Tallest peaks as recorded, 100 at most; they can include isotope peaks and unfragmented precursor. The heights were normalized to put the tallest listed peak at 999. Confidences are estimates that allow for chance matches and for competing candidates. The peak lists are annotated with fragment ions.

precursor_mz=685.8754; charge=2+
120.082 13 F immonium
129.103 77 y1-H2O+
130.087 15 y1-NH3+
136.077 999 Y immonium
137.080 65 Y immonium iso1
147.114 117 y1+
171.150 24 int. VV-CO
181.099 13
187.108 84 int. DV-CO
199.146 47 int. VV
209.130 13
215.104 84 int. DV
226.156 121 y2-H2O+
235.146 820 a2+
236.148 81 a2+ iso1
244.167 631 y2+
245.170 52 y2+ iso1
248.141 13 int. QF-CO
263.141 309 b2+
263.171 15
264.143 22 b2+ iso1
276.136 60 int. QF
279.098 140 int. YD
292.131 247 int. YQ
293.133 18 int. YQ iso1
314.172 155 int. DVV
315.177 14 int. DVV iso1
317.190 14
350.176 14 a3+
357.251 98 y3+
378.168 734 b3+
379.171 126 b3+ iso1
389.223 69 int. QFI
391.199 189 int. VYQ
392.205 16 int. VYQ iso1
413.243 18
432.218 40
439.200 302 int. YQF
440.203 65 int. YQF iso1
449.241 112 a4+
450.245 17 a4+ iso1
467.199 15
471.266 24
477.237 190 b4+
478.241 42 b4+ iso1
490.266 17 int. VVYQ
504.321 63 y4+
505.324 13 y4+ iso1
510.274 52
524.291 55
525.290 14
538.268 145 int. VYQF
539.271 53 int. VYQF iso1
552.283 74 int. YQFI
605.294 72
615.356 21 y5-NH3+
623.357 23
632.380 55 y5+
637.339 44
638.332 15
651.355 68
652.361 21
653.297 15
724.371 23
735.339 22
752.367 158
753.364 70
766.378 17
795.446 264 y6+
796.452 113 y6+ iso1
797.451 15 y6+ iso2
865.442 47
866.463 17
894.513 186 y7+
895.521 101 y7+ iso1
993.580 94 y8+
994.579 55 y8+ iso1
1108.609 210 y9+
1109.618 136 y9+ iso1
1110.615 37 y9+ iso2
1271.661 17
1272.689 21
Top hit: VYDVVYQFIPK
P(correct): 99%
Modifications: none
Elemental formula: C68H99N13O17
Calculated mass: 1369.7282 Da
Mass error: +5.9 ppm
Intensity explained: 89%
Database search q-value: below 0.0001
Measured neutral mass: 1369.736 Da
Order not fixed by the main ion series: V1-Y2

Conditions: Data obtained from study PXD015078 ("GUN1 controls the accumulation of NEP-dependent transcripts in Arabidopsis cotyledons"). The specimen is from Arabidopsis thaliana. Digestion protease: trypsin. Spectrometer: Q Exactive.